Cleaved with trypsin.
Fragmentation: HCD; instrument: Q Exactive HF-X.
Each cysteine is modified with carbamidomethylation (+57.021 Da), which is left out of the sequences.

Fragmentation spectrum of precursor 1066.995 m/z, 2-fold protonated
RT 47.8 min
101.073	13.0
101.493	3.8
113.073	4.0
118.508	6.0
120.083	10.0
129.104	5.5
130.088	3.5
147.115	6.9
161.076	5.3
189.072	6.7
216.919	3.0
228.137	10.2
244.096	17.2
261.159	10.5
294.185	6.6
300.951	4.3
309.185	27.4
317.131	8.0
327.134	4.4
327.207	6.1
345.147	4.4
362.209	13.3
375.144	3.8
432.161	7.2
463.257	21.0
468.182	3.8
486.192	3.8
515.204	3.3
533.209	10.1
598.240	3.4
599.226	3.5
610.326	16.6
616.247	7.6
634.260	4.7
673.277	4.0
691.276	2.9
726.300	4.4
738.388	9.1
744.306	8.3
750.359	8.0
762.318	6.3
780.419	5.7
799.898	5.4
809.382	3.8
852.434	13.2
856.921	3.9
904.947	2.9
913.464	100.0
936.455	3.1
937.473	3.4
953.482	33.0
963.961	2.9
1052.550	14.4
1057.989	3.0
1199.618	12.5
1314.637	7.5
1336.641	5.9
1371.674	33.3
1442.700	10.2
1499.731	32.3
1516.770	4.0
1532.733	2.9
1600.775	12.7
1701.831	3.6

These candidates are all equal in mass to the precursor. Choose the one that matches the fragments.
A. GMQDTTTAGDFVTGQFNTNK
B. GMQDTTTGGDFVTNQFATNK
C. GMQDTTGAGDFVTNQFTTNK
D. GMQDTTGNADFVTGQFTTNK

GMQDTTGAGDFVTNQFTTNK, candidate C.

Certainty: 0.99
Interpreted peaks: Imm-Q = 101.073; Imm-F = 120.083; y1-H2O+ = 129.104; y1-NH3+ = 130.088; y1+ = 147.115; a2+ = 161.076; b2+ = 189.072; int QD = 244.096; y2+ = 261.159; b3+ = 317.131; int QDT-H2O = 327.134; int QDT = 345.147; y3+ = 362.209; b4+ = 432.161; y4+ = 463.257; b5-H2O+ = 515.204; b5+ = 533.209; y5+ = 610.326; b6-H2O+ = 616.247; b6+ = 634.260; b7-H2O+ = 673.277; b7+ = 691.276; y6+ = 738.388; b8-H2O+ = 744.306; y14++ = 750.359; b8+ = 762.318; y7+ = 852.434; y8-NH3+ = 936.455; y8+ = 953.482; y18-H2O++ = 963.961; y9+ = 1052.550; p-H2O++ = 1057.989; y10+ = 1199.618; y11+ = 1314.637; y12+ = 1371.674; y13+ = 1442.700; y14+ = 1499.731; y15+ = 1600.775; y16+ = 1701.831